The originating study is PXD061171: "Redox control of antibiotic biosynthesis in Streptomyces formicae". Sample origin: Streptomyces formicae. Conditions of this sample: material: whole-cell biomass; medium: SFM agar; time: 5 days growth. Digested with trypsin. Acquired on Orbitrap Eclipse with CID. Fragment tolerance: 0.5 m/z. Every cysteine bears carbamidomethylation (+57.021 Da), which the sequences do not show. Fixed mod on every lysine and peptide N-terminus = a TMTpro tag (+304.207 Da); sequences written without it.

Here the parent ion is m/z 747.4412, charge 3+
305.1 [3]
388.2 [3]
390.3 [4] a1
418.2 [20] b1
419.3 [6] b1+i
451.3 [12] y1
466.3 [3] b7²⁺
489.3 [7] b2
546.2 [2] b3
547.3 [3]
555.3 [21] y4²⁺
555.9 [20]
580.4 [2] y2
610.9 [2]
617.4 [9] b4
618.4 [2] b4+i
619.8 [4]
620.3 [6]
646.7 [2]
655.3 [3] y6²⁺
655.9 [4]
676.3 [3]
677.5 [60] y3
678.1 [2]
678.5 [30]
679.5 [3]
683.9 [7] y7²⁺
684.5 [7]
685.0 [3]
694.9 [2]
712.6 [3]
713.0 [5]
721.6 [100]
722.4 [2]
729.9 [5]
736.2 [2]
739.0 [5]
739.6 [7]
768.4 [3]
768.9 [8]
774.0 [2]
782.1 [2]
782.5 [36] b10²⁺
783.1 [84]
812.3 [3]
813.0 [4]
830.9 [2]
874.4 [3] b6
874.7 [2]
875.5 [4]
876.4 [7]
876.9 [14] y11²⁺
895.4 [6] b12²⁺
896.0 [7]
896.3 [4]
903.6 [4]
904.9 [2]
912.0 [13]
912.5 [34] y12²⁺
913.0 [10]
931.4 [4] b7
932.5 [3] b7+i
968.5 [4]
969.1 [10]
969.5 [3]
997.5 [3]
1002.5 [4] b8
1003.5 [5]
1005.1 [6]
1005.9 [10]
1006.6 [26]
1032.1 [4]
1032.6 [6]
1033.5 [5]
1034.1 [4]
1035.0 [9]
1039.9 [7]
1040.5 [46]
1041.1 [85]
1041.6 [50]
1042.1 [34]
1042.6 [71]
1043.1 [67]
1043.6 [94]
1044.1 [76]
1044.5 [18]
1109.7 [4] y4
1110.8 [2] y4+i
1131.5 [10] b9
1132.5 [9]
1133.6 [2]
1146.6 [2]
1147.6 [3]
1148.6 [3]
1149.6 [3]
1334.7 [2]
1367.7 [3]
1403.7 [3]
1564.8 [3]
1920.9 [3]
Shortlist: {"IAGAEQGAEKPEK": "fairly high, 90%"}
Modifications: only the fixed ones | Formula: C80[13C]21H169N19[15N]6O30 | Intensity explained: 21% | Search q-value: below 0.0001 | Protein match: Lipoprotein (KY5_4663c, A0A291QDA6) | Location: 44-56 | Organism: Streptomyces formicae